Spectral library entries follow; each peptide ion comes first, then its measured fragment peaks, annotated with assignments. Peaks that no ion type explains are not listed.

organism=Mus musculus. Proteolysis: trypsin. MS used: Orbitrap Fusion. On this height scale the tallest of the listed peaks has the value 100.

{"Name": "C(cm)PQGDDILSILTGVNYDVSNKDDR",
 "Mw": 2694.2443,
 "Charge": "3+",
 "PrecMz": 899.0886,
 "ions": [[175.120, 29, "y1+"], [231.080, 14, "a2+"], [258.147, 17, "internal TGV"], [259.079, 14, "b2+"], [290.148, 52, "y2+"], [369.124, 28, "b3-H2O+"], [444.156, 15, "b4+"], [691.328, 26, "y12++"], [734.346, 45, "y6+"], [741.851, 41, "y13++"], [789.873, 19, "y14-NH3++"], [833.420, 33, "y7+"], [948.443, 49, "y8+"], [954.995, 35, "y17++"], [969.400, 33, "b9-H2O+"], [987.418, 40, "b9+"], [1111.510, 33, "y9+"], [1126.563, 16, "y20++"], [1155.082, 33, "y21++"], [1210.581, 20, "y22-NH3++"], [1225.553, 100, "y10+"], [1381.644, 60, "y12+"], [1482.693, 45, "y13+"], [1595.783, 18, "y14+"]]}
Match confidence: high, 99%

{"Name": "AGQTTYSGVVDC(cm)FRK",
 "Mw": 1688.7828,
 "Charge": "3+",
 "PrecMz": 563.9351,
 "ions": [[147.113, 12, "y1+"], [157.097, 6, "internal GV"], [175.107, 8, "internal TT-CO"], [185.093, 13, "internal TT-H2O"], [186.088, 15, "internal GQ"], [203.103, 11, "internal TT"], [212.105, 8, "internal QT-H2O"], [223.109, 6, "internal YS-CO"], [230.115, 7, "internal QT"], [237.125, 25, "internal TY-CO"], [244.130, 10, "internal SGV"], [251.103, 5, "internal YS"], [257.126, 14, "b3+"], [265.120, 9, "internal TY"], [287.136, 6, "internal GQT"], [306.154, 9, "y4++"], [363.669, 9, "y5++"], [407.192, 5, "internal YSGV"], [413.202, 25, "y6++"], [450.283, 7, "y3+"], [491.249, 14, "y8++"], [534.766, 36, "y9++"], [611.307, 48, "y4+"], [616.298, 37, "y10++"], [666.825, 23, "y11++"], [667.324, 26, "y11++ 13C"], [717.345, 28, "y12++"], [726.329, 97, "y5+"], [748.331, 8, "b8-H2O+"], [772.869, 7, "y13-NH3++"], [809.891, 6, "y14++"], [825.399, 100, "y6+"], [847.399, 6, "b9-H2O+"], [924.472, 16, "y7+"], [981.490, 45, "y8+"], [1068.522, 75, "y9+"], [1231.587, 24, "y10+"], [1332.629, 5, "y11+"]]}
Match confidence: high, 99%

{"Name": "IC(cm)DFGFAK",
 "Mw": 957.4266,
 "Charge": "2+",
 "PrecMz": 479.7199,
 "ions": [[120.081, 42, "imm. F"], [129.103, 23, "y1-H2O+"], [130.087, 19, "y1-NH3+"], [147.113, 21, "y1+"], [200.140, 7, "y2-H2O+"], [201.124, 4, "y2-NH3+"], [218.151, 36, "y2+"], [247.112, 61, "a2+"], [275.106, 7, "b2+"], [320.126, 18, "internal DFG"], [352.168, 7, "internal FGF"], [365.220, 13, "y3+"], [422.243, 26, "y4+"], [424.121, 4, "internal C(cm)DF"], [467.196, 8, "internal DFGF"], [569.312, 52, "y5+"], [684.339, 51, "y6+"], [827.348, 6, "y7-H2O+"], [845.354, 100, "y7+"]]}
Match confidence: high, 98%

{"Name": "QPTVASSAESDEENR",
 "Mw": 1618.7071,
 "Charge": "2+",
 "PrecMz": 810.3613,
 "ions": [[175.119, 2, "y1+"], [208.109, 5, "b2-H2O+"], [209.092, 2, "b2-NH3+"], [289.163, 5, "y2+"], [310.142, 6, "b3-NH3+"], [408.227, 3, "b4-H2O+"], [409.210, 20, "b4-NH3+"], [479.262, 3, "b5-H2O+"], [480.248, 11, "b5-NH3+"], [547.252, 8, "y4+"], [567.286, 2, "b6-NH3+"], [749.310, 12, "y6+"], [801.361, 100, "precursor-H2O++"], [878.354, 12, "y7+"], [949.390, 14, "y8+"], [1036.424, 18, "y9+"], [1123.455, 37, "y10+"], [1176.474, 3, "y11-H2O+"], [1194.494, 36, "y11+"], [1394.606, 10, "y13+"]]}
Match confidence: high, 99%